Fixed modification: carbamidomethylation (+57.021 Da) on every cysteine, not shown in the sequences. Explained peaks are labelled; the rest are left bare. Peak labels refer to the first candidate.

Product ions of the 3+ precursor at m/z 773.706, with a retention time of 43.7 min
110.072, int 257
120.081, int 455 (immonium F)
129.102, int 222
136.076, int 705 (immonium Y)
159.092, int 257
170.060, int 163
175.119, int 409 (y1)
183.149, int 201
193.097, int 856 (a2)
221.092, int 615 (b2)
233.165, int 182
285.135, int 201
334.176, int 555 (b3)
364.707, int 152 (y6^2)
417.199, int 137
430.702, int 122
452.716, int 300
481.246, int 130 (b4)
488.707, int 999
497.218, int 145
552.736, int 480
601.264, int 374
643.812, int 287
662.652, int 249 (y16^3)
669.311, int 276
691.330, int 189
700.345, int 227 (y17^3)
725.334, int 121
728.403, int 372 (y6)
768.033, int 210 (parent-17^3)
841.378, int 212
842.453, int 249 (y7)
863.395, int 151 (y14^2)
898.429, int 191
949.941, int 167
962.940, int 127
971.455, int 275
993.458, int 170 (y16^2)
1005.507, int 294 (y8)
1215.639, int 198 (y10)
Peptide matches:
  GYIFIQTDQPIYNPTQQVR with a calcium ion in place of two protons (+37.947 Da); the site is not settled [good]
Taxon: Salmo salar
Observed mass: 2318.096 Da

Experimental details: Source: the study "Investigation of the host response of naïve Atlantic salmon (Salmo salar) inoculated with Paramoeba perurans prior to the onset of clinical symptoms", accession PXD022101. Material from Salmo salar was analysed. Naive Atlantic salmon were challenged with the amoeba Paramoeba perurans, the cause of amoebic gill disease, and gill and serum were sampled from unchallenged controls and at 2, 3, 4, 7, 9, 11 and 14 days post-inoculation (four fish per timepoint). Label-free proteomics compared each timepoint with naive controls to characterise the early host immune response. This deposit holds serum runs only. Conditions of this sample: material: blood serum. Proteins were proteolysed with trypsin. Recorded with HCD fragmentation (instrument: Q Exactive).